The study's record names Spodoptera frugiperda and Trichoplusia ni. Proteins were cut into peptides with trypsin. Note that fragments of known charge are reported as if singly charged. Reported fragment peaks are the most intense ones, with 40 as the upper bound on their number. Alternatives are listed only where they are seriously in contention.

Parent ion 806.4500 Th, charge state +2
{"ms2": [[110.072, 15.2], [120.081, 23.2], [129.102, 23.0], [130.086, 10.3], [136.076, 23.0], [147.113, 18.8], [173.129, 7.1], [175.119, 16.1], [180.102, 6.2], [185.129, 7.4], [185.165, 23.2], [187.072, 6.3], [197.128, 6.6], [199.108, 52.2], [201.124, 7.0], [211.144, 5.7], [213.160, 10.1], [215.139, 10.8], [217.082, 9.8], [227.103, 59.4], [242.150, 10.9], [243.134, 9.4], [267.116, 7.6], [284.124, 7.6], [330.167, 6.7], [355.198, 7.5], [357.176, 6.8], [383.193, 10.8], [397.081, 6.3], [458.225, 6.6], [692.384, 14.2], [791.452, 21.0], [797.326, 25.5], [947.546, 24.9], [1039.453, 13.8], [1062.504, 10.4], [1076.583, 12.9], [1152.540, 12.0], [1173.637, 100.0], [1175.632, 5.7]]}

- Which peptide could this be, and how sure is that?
  1. VLPEPEGVVTTLTEK (90%)

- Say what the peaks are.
  y1 +K 147.113
y6 692.384
y7 +V 791.452
y9 +GV 947.546
y10 +E 1076.583
y11 +P 1173.637
b2 +VL 213.160
y1-H2O 129.102
y1-NH3 130.086
a2 185.165
internal PEG 284.124
internal PEGV 383.193

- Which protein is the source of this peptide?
  Protein held out wings isoform X1 (LOC118269879, A0A9R0D5W5, Spodoptera frugiperda), residues 64 to 78; number of other genes with the same peptide: 1.

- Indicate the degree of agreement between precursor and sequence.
  m/z calculated: 806.4456. Resulting error: +5.4 ppm.

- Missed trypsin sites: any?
  No site was missed.